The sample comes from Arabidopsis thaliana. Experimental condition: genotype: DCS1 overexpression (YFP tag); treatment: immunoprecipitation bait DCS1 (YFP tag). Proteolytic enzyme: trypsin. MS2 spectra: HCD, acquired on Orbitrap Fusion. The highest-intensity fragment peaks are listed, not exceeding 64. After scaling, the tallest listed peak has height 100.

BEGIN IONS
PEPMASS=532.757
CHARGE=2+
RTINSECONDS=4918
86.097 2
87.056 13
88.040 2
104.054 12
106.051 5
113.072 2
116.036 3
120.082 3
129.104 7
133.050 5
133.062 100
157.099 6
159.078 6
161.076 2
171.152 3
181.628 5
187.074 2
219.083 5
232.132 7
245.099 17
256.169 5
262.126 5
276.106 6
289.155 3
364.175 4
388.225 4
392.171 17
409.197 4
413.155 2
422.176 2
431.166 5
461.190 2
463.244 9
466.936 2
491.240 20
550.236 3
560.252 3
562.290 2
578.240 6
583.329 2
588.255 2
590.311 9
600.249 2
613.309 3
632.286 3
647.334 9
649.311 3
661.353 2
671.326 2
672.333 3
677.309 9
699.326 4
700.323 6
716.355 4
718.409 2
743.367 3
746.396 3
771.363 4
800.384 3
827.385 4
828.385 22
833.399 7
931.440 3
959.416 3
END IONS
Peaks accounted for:
87.056,immonium N
88.040,a1
104.054,immonium M
116.036,y1-NH3
120.082,immonium F
133.062,y1
159.078,a2
187.074,b2
232.132,y2
256.169,int. VVG
289.155,y3
388.225,y4
392.171,int. PM[+15.9949]F
413.155,b4-H2O
431.166,b4
491.240,int. PM[+15.9949]FV
578.240,b5
590.311,int. PM[+15.9949]FVV
613.309,b6-CH4SO
647.334,int. PM[+15.9949]FVVG
649.311,a6
677.309,b6
833.399,b8
Putative peptide: DAPM[+15.9949]FVVGVN, firm, 98%
Modifications: oxidation on M4
Elemental formula: C47H73N11O15S
Monoisotopic mass: 1063.5008 Da
Matched intensity: 59%
Bond coverage: 7 of 9
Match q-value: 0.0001
Observed mass: 1063.499 Da
Stretches of unproven order: D1-A2, P3-M4